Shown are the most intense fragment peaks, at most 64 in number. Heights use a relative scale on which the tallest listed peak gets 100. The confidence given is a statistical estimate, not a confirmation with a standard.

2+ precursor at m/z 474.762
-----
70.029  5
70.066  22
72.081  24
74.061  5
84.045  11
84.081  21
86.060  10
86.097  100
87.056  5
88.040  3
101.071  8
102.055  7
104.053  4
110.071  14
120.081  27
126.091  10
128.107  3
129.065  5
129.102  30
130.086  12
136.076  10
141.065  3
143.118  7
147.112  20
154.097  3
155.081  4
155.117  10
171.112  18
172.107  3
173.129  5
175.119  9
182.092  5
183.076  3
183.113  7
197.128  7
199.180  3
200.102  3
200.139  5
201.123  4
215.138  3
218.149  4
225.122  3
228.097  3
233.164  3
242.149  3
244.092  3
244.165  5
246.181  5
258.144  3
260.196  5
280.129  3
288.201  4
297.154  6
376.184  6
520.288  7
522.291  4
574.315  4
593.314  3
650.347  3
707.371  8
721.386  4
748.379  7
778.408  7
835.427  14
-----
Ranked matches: {"LGAGGAFEVK": "99%"}
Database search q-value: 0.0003
Source protein: Microtubule-associated serine/threonine-protein kinase 1 (Mast1, Q9R1L5)
Residues: 635-644
Neutral mass: 947.509 Da
Residues the ladder does not order: G5-A6, F7-E8
Annotation: 147.112 [y1] | 246.181 [y2] | 522.291 [y4] | 650.347 [y6] | 707.371 [y7] | 778.408 [y8] | 835.427 [y9] | 171.112 [b2] | 242.149 [b3] | 129.102 [y1-H2O] | 130.086 [y1-NH3] | 143.118 [a2] | 101.071 [internal GA-CO] | 129.065 [internal GA] | 376.184 [internal FEV] | 72.081 [immonium V] | 84.045 [immonium E-H2O] | 84.081 [immonium K-NH3] | 86.097 [immonium L/I] | 102.055 [immonium E] | 120.081 [immonium F]

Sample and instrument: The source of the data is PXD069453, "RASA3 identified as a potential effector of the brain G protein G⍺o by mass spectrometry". Sample species: Mus musculus. The study asks whether activated Gαo directly binds effector proteins in the brain. Gαo complexes were immunopurified from mouse brain lysates pretreated with GDP or GTPγS, with control IgG immunoprecipitations as negative controls, in triplicate, and analysed by LC-MS/MS to find proteins enriched with active Gαo. Sample details: material: whole brain lysate immunoprecipitate; treatment: anti-Gαo IP, GTPγS; dose: 100 µM nucleotide; extract: gel plug in-gel tryptic digest. Digestion: trypsin. Mass spectrometer used: Q Exactive Plus.